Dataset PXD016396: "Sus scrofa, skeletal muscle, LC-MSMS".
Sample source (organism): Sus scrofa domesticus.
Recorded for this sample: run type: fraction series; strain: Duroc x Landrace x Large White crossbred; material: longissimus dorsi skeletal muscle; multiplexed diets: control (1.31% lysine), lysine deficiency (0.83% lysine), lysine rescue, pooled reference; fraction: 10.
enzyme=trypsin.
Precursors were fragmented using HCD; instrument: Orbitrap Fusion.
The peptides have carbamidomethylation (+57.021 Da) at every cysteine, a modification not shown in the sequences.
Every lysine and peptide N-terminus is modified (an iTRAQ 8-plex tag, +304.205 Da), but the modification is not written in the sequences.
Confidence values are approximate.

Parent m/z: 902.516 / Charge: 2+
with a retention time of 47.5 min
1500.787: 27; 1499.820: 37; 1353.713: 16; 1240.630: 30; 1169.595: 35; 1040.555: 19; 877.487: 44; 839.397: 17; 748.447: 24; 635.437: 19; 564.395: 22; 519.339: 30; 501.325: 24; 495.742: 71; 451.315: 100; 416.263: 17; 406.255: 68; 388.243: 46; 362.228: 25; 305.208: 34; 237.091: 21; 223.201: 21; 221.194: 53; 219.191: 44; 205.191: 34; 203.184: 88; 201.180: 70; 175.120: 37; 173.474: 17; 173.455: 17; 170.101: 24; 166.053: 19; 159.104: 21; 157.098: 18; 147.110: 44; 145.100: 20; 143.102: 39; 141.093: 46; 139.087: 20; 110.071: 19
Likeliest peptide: TITQEYEAIK
Probability correct: 0.99
Mods: only the fixed ones; Chemical formula: C67[13C]14H134N18[15N]2O25; Calculated mass: 1803.0239 Da; Share of listed intensity explained: 34%; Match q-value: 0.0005; Measured neutral mass: 1803.017 Da; Termini: one end was not made by the enzyme; Residues the ladder does not order: T3-Q4
Ions assigned:
| m/z | ion |
|---|---|
| 451.315 | y(1) |
| 564.395 | y(2) |
| 635.437 | y(3) |
| 406.255 | b(1) |
| 519.339 | b(2) |
| 748.447 | b(4) |
| 877.487 | b(5) |
| 1040.555 | b(6) |
| 1169.595 | b(7) |
| 1240.630 | b(8) |
| 1353.713 | b(9) |
| 501.325 | b(2)-H2O |
| 305.208 | cleaved tag |